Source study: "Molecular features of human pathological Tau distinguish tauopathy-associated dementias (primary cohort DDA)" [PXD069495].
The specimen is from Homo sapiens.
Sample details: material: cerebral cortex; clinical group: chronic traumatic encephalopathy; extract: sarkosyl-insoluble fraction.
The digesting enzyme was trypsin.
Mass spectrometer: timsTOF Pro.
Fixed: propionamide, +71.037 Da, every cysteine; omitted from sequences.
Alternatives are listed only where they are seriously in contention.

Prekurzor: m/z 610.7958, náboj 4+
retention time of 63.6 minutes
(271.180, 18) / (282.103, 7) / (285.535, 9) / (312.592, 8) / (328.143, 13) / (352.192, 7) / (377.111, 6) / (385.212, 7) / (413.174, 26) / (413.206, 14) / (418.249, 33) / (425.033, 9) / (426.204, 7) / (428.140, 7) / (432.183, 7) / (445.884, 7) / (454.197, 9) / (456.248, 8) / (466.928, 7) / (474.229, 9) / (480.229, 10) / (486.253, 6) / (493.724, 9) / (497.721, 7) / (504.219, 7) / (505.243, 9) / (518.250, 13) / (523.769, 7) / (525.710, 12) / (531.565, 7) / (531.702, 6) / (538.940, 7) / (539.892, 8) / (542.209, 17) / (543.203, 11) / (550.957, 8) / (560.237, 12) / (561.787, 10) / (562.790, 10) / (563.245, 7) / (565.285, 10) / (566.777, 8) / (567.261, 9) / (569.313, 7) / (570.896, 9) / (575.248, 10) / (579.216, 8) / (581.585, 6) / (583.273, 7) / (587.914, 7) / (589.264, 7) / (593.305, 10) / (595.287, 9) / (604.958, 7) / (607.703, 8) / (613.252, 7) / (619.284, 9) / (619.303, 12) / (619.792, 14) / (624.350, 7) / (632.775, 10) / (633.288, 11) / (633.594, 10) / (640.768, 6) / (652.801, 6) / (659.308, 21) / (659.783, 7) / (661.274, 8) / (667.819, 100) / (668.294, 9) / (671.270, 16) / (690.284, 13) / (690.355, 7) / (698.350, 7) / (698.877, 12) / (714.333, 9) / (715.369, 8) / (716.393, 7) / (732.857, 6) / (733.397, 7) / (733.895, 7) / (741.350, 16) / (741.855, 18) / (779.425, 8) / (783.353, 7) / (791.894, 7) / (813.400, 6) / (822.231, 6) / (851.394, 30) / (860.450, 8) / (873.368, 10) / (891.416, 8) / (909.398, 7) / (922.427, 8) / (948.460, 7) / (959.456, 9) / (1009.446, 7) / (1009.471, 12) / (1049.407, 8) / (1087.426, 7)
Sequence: LR[Deamidated]FPAEDEFPDLSAHNNHMAK (90%)
Formula: C107H158N30O34S
Precursor error: +10.8 ppm
Measured neutral mass: 2439.154 Da
Stretches of unproven order: L1-R2, P4-E6, D7-E8, H18-K21
What each peak is: 486.253 [y4], 714.333 [y6], 851.394 [y7], 426.204 [y7^2], 922.427 [y8], 1009.471 [y9], 505.243 [y9^2], 561.787 [y10^2], 619.284 [y11^2], 413.206 [y11^3], 667.819 [y12^2], 741.350 [y13^2], 271.180 [b2], 418.249 [b3], 715.369 [b6], 959.456 [b8], 480.229 [b8^2], 583.273 [y5-NH3], 659.308 [y12-NH3^2], 732.857 [y13-NH3^2], 569.313 [b5-NH3], 698.350 [b6-NH3], 542.209 [internal-PAEDE], 741.855 [y13^2 iso1]